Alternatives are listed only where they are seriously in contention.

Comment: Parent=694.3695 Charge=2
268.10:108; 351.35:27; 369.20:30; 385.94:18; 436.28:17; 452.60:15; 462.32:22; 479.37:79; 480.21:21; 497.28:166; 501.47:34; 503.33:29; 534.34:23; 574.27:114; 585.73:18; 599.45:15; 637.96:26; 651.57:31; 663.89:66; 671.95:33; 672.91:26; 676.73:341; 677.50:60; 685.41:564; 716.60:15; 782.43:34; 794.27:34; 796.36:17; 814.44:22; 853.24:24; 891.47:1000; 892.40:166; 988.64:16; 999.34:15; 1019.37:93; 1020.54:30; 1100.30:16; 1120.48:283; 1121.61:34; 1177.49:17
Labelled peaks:
503.33	y4
574.27	y5 +A
794.27	y7 +GY
891.47	y8 +P
1019.37	y9 +Q
1120.48	y10 +T
268.10	b2 +(+26)-IQ
369.20	b3 +T
497.28	b4 +Q
814.44	b7 +PGY
351.35	b3-H2O
479.37	b4-H2O
796.36	b7-H2O
685.41	parent-H2O++
892.40	y8 isotope
1020.54	y9 isotope
1121.61	y10 isotope
Call: (+26)-IQTQPGYANTLR
ID confidence: 75%
Next best: none of these, 25%

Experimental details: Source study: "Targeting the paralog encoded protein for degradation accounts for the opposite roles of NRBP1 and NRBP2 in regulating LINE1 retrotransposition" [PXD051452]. The sample derives from Homo sapiens. Conditions of this sample: strain: MCF-7; material: cells; extract: immunoprecipitate, in-gel trypsin digest. Proteins were subjected to digestion with trypsin. Fragment m/z values are accurate only to about 0.5.